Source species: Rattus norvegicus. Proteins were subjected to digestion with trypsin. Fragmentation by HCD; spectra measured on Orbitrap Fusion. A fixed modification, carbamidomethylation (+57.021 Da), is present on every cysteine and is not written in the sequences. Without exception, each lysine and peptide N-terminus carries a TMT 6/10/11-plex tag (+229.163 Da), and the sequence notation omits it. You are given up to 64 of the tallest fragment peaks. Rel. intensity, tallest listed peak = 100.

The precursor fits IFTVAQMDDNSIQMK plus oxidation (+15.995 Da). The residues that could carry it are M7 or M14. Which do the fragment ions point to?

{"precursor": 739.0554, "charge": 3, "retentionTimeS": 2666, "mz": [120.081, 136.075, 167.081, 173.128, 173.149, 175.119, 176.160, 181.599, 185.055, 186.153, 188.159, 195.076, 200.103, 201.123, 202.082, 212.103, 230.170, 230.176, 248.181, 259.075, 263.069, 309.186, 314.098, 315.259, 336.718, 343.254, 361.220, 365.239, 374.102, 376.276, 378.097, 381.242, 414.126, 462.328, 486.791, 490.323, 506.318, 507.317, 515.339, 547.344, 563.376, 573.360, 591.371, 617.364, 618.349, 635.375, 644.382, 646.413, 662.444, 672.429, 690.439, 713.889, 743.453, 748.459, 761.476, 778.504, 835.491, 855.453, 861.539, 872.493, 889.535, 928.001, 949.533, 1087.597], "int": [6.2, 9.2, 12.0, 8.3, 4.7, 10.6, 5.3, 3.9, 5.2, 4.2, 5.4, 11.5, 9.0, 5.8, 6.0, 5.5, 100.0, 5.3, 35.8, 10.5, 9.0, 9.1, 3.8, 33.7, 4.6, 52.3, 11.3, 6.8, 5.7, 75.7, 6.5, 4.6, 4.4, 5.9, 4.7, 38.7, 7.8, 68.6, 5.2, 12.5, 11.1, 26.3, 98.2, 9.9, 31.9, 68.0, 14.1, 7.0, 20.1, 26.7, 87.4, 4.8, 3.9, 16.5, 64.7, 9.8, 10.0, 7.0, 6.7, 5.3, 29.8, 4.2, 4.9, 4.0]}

The signal assigned to y2 at 507.317, y3 at 635.375 and y4 at 748.459 is compatible with M7 and not with M14. The modification is located at M7, i.e. IFTVAQM(ox)DDNSIQMK.

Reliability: 99%
Ion assignments:
imm(F)	120.081
int. TV-CO	173.128
int. AQ	200.103
int. TV	201.123
int. NS	202.082
whole tag	230.170
int. M(ox)D	263.069
a1	315.259
b1	343.254
y1	376.276
int. M(ox)DD	378.097
a2	462.328
b2	490.323
y2	507.317
a3	563.376
b3-H2O	573.360
b3	591.371
y3-H2O	617.364
y3-NH3	618.349
y3	635.375
a4	662.444
b4-H2O	672.429
b4	690.439
y4	748.459
b5	761.476
y5	835.491
a6	861.539
b6	889.535
y6	949.533
b8-CH4SO	1087.597